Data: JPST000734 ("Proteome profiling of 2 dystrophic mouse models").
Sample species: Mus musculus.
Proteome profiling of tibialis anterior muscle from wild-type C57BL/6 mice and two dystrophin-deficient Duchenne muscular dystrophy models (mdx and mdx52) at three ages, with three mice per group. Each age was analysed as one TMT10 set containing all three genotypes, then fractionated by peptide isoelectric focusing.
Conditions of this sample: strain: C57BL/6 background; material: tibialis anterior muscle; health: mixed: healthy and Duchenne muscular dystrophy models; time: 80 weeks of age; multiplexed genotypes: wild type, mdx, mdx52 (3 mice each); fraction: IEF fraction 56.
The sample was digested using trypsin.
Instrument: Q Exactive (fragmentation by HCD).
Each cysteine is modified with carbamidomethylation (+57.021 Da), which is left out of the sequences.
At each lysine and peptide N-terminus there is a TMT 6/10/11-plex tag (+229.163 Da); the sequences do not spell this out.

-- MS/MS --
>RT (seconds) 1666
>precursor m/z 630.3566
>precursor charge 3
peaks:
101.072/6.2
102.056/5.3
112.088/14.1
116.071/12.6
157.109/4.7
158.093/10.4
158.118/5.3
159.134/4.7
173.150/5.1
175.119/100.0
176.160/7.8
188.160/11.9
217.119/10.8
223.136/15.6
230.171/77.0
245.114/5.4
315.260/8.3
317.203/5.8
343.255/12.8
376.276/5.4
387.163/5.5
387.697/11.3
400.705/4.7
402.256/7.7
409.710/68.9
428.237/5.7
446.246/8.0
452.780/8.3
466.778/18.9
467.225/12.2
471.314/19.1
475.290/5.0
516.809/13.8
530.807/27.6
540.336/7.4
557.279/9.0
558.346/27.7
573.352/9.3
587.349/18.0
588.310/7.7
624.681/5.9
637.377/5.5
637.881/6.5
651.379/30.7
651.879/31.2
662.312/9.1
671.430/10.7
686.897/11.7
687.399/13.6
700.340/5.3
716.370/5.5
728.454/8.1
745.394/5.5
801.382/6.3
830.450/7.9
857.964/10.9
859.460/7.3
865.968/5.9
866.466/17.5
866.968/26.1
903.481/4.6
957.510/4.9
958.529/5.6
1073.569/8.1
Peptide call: SEKEQLQALNDR [very strong]
Modifications: only the fixed ones; Elemental formula: C74[13C]8H139N21[15N]2O27; Theoretical neutral mass: 1888.0420 Da; Backbone bonds with an ion: 9 of 11; Species: Mus musculus; Observed mass: 1888.048 Da; Order not fixed by the main ion series: L9-D11
Peak annotations: 101.072 imm(Q), 102.056 imm(E), 112.088 imm(R-NH3), 157.109 y1-H2O, 158.093 y1-NH3, 175.119 y1, 230.171 intact tag, 317.203 b1, 387.163 y3-NH3, 402.256 b3 2+, 428.237 b2-H2O, 446.246 b2, 466.778 b4 2+, 530.807 b5 2+, 587.349 b6 2+, 588.310 y5, 624.681 prec-NH3 3+, 651.379 b7 2+, 651.879 b7 2+ 13C, 686.897 b8 2+, 687.399 b8 2+ 13C, 716.370 y6, 728.454 internal KEQL, 957.510 y8